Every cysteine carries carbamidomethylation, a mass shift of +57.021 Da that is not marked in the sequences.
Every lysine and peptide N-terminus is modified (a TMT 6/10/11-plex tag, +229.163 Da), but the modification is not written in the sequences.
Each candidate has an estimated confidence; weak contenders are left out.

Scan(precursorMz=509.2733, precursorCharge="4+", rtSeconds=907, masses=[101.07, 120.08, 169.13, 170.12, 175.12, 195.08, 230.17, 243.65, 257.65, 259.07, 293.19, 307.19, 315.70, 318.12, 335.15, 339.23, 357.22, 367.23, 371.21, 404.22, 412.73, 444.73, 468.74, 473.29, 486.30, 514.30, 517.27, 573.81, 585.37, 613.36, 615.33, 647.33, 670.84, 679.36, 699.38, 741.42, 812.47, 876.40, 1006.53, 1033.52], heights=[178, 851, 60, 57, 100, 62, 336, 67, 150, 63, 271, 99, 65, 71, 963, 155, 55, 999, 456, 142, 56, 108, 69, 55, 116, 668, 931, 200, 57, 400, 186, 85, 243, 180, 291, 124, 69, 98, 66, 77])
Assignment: HFVQM[Oxidation]LPEKDCR (99%)
Mods: oxidation on M5
Formula: C83[13C]8H146N22[15N]2O24S2
Calculated mass: 2033.0592 Da
Precursor mass error: +2.4 ppm
Backbone bonds with an ion: 10 of 11
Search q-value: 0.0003
Residues whose order the peaks leave open: K9-D10
Fragment ions:
101.07 → immonium Q
120.08 → immonium F
175.12 → y1+
230.17 → whole tag
257.65 → b2++
307.19 → b3++
318.12 → y2-NH3+
335.15 → y2+
339.23 → a1+
367.23 → b1+
371.21 → b4++
404.22 → y4++
444.73 → b5++
468.74 → y5++
473.29 → int KD
486.30 → a2+
514.30 → b2+
517.27 → y6++
573.81 → y7++
585.37 → a3+
613.36 → b3+
615.33 → y8-CH4SO++
647.33 → y8++
699.38 → int PEKD
741.42 → b4+
1033.52 → y6+

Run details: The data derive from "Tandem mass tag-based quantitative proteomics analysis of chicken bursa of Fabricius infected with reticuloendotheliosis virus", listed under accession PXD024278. The sample was prepared from Gallus gallus. The sample: strain: specific-pathogen-free chicken; material: bursa of Fabricius; fraction: 5. Proteins were digested with trypsin. Instrument and fragmentation method: Q Exactive Plus, HCD.